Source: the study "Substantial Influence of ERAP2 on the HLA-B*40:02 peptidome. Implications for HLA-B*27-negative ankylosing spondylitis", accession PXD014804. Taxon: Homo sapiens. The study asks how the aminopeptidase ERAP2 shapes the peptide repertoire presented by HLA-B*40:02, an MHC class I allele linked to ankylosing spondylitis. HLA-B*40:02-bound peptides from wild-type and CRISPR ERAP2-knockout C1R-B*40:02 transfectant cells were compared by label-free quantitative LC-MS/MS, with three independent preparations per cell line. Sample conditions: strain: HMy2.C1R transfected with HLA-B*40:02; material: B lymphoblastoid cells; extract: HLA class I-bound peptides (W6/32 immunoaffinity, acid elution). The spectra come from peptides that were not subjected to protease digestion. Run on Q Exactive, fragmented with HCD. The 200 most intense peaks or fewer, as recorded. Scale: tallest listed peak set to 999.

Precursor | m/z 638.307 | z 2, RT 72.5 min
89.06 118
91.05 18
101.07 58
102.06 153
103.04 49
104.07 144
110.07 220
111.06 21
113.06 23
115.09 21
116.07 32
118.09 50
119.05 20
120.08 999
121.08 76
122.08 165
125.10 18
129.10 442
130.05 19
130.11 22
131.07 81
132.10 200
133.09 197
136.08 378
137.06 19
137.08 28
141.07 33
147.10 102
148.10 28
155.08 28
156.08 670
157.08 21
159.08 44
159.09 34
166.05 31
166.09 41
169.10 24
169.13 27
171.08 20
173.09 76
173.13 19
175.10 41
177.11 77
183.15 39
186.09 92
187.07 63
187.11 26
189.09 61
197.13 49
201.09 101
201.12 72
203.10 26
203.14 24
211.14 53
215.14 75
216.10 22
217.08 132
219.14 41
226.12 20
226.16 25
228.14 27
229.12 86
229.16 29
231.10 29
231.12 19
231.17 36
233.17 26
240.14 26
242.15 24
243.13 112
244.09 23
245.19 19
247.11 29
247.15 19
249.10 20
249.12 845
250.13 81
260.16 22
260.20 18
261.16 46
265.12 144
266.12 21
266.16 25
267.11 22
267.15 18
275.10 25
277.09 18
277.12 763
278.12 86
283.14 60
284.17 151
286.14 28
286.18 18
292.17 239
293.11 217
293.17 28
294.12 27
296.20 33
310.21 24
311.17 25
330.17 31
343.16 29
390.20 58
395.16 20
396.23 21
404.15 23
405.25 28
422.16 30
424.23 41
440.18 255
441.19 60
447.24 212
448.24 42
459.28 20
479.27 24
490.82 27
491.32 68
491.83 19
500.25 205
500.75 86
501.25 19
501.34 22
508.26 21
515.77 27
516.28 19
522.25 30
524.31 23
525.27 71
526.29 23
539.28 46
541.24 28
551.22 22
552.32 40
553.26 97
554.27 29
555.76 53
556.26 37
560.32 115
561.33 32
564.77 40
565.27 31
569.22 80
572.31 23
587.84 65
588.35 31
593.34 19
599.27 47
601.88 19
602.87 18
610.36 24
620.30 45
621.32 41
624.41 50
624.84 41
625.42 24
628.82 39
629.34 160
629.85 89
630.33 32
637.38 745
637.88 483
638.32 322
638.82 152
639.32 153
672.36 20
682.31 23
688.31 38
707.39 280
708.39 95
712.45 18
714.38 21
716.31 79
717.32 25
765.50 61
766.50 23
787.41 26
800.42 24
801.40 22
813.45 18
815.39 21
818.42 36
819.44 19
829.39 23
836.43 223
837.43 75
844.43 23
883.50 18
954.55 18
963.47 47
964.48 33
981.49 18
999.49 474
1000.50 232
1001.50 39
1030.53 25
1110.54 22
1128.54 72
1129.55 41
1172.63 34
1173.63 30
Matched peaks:
156.08 y1 +H
284.17 y2 +K
447.24 y3 +Y
560.32 y4 +I
707.39 y5 +F
836.43 y6 +E
999.49 y7 +Y
500.25 y7++
1128.54 y8 +E
564.77 y8++
277.12 b2 +FE
440.18 b3 +Y
569.22 b4 +E
266.16 y2-H2O
267.15 y2-NH3
818.42 y6-H2O
981.49 y7-H2O
1110.54 y8-H2O
555.76 y8-H2O++
551.22 b4-H2O
249.12 a2
233.17 FI-CO internal
261.16 FI internal
265.12 EY-CO internal
275.10 EY-H2O internal
292.17 YK internal
293.11 EY internal
390.20 EFI internal
405.25 IYK internal
424.23 FIY internal
552.32 FIYK internal
553.26 YEFI internal
102.06 imm(E)
110.07 imm(H)
120.08 imm(F)
136.08 imm(Y)
121.08 imm(F) iso1
137.08 imm(Y) iso1
157.08 y1 iso1
250.13 a2 iso1
266.12 EY-CO internal iso1
278.12 b2 iso1
293.17 YK internal iso1
294.12 EY internal iso1
441.19 b3 iso1
448.24 y3 iso1
500.75 y7++ iso1
501.25 y7++ iso2
554.27 YEFI internal iso1
556.26 y8-H2O++ iso1
565.27 y8++ iso1
708.39 y5 iso1
837.43 y6 iso1
1000.50 y7 iso1
1001.50 y7 iso2
1129.55 y8 iso1
Suggested sequence: FEYEFIYKH 0.99
Modified residues: none | Theoretical neutral mass: 1274.5972 Da | Cleavages seen: 8 of 8 | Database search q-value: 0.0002 | From protein: E3 ubiquitin-protein ligase RNF213 (RNF213, Q63HN8) | Location: 460-468 | Protein's organism: Homo sapiens | Observed mass: 1274.599 Da | Order not shown by the fragments: none